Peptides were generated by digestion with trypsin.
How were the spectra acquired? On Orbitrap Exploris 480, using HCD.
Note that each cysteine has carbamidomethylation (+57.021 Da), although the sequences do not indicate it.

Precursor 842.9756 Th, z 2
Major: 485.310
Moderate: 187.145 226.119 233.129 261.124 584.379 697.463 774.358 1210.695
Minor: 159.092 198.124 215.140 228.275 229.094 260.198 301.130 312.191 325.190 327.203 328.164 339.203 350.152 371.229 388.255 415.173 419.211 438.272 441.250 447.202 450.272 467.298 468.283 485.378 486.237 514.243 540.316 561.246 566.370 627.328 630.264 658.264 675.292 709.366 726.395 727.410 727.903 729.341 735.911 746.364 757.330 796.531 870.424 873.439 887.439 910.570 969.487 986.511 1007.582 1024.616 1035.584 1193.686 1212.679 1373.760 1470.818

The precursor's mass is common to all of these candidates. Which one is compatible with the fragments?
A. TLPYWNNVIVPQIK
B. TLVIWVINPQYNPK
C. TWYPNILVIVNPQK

A, that is, TLPYWNNVIVPQIK.

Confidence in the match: confident
Annotated peaks: 260.198: y2; 388.255: y3; 485.310: y4; 584.379: y5; 697.463: y6; 796.531: y7; 910.570: y8; 1024.616: y9; 1210.695: y10; 1373.760: y11; 1470.818: y12; 735.911: y12^2; 215.140: b2; 312.191: b3; 371.229: y3-NH3; 467.298: y4-H2O; 468.283: y4-NH3; 1007.582: y9-NH3; 187.145: a2; 198.124: internal PQ-CO; 226.119: internal PQ; 229.094: internal NN; 233.129: internal PY-CO; 261.124: internal PY; 301.130: internal WN; 325.190: internal VPQ; 327.203: internal NVI; 328.164: internal NNV; 339.203: internal PQI; 350.152: internal YW; 415.173: internal WNN; 438.272: internal IVPQ; 441.250: internal NNVI; 447.202: internal PYW; 514.243: internal WNNV; 561.246: internal PYWN; 675.292: internal PYWNN; 774.358: internal PYWNNV; 159.092: imm. W